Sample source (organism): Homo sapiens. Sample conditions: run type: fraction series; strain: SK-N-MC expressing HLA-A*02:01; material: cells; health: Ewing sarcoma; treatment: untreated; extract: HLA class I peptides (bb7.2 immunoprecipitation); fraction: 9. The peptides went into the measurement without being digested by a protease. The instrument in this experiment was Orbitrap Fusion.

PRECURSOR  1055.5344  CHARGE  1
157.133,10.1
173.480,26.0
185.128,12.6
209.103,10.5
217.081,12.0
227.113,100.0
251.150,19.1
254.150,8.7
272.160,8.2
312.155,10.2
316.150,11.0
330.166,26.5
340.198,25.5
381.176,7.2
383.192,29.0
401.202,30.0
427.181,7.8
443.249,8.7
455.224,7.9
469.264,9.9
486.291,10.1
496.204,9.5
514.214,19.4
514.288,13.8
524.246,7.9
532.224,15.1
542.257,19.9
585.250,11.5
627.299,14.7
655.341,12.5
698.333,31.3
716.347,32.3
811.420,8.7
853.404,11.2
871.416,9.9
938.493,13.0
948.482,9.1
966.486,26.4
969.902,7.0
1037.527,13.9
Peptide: ALSELSDLHA [almost certain, 99%]
Elemental formula: C45H74N12O17 | Precursor mass error: -2.2 ppm | Intensity explained: 76% | Cleavages seen: 8 of 9 | From protein: Hemoglobin subunit alpha (HBA, P01966) | Protein positions: 80-89 | Neutral mass: 1054.527 Da | Order taken from the database: A1-L2
Fragment ions:
m/z 157.133: a2
m/z 185.128: b2
m/z 209.103: y2-H2O
m/z 217.081: int(SE)
m/z 227.113: y2
m/z 251.150: int(LH)
m/z 272.160: b3
m/z 312.155: int(LSE-H2O)
m/z 316.150: int(LSD)
m/z 330.166: int(LSE)
m/z 340.198: y3
m/z 401.202: b4
m/z 443.249: int(LSEL)
m/z 455.224: y4
m/z 486.291: a5
m/z 514.288: b5
m/z 524.246: y5-H2O
m/z 542.257: y5
m/z 655.341: y6
m/z 698.333: b7-H2O
m/z 716.347: b7
m/z 811.420: b8-H2O
m/z 853.404: y8-H2O
m/z 871.416: y8
m/z 938.493: a9
m/z 948.482: b9-H2O
m/z 966.486: b9
m/z 1037.527: p-H2O